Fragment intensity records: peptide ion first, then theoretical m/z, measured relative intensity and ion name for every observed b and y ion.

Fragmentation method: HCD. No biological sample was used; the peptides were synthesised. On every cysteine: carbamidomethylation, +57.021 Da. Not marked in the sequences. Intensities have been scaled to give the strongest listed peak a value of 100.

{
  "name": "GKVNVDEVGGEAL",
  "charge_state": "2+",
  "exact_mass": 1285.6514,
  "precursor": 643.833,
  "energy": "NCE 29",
  "mz": [132.102, 186.124, 203.139, 285.192, 332.182, 389.203, 399.235, 421.224, 446.225, 449.735, 478.246, 498.303, 542.767, 545.293, 578.286, 613.330, 674.336, 742.373, 789.362, 841.441, 898.463, 955.484, 1084.527, 1155.564],
  "I": [52, 16, 90, 8, 3, 4, 10, 1, 11, 2, 5, 32, 13, 10, 6, 14, 2, 22, 2, 48, 18, 31, 100, 41],
  "ion": ["y1", "b2", "y2", "b3", "y3", "y4", "b4", "b8++", "y5", "b9++", "b10++", "b5", "b11++", "y6", "b12++", "b6", "y7", "b7", "y8", "b8", "b9", "b10", "b11", "b12"]
}

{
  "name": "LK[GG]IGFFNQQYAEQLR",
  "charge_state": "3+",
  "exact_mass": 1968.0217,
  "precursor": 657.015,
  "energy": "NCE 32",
  "mz": [175.119, 288.203, 356.229, 416.262, 467.761, 469.313, 526.335, 531.790, 545.304, 616.341, 673.403, 677.351, 779.405, 820.472, 907.463, 934.515, 1035.522, 1062.573, 1149.565, 1190.632],
  "I": [9, 6, 16, 14, 6, 11, 4, 6, 29, 77, 25, 1, 100, 22, 39, 8, 7, 3, 3, 3],
  "ion": ["y1", "y2", "b2", "y3", "b7++", "b3", "b4", "b8++", "y4", "y5", "b5", "b10++", "y6", "b6", "y7", "b7", "y8", "b8", "y9", "b9"]
}

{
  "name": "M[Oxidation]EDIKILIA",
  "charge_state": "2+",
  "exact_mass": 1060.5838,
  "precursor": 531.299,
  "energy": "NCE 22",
  "mz": [203.139, 277.085, 316.223, 392.112, 430.233, 486.775, 505.196, 557.402, 633.291, 670.486, 746.375, 785.513, 859.459, 914.556, 972.543],
  "I": [46, 15, 4, 11, 42, 71, 11, 15, 2, 8, 17, 25, 100, 5, 11],
  "ion": ["y2", "b2", "y3", "b3", "b7++", "b8++", "b4", "y5", "b5", "y6", "b6", "y7", "b7", "y8", "b8"]
}

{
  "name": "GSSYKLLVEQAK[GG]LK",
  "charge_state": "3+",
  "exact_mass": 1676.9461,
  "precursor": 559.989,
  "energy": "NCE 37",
  "mz": [145.061, 147.113, 232.093, 260.197, 375.213, 395.156, 502.335, 523.251, 573.372, 636.335, 642.406, 701.430, 749.419, 767.454, 830.473, 848.488, 929.541, 977.530, 1042.625, 1155.710],
  "I": [20, 25, 2, 43, 2, 10, 70, 15, 100, 77, 4, 46, 81, 2, 56, 23, 20, 6, 13, 10],
  "ion": ["b2", "y1", "b3", "y2", "b7++", "b4", "y3", "b5", "y4", "b6", "y10++", "y5", "b7", "y12++", "y6", "b8", "y7", "b9", "y8", "y9"]
}

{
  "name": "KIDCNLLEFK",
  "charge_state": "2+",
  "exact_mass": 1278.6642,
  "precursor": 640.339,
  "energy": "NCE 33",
  "mz": [147.113, 242.186, 294.181, 316.147, 357.213, 372.689, 423.224, 517.244, 536.308, 631.287, 649.392, 744.371, 763.435, 857.455, 923.466, 986.498, 1038.492, 1133.566, 1151.577],
  "I": [52, 12, 100, 2, 13, 5, 28, 3, 23, 13, 8, 30, 8, 20, 27, 40, 90, 8, 38],
  "ion": ["y1", "b2", "y2", "b5++", "b3", "b6++", "y3", "b4", "y4", "b5", "y5", "b6", "y6", "b7", "y7", "b8", "y8", "b9", "y9"]
}

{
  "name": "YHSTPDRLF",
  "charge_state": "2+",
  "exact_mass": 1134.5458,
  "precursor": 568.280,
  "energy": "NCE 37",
  "mz": [166.086, 301.130, 388.162, 429.199, 435.271, 486.749, 550.298, 647.351, 748.399, 835.431, 972.490],
  "I": [7, 74, 6, 1, 18, 13, 2, 25, 21, 100, 3],
  "ion": ["y1", "b2", "b3", "b7++", "y3", "y8++", "y4", "y5", "y6", "y7", "y8"]
}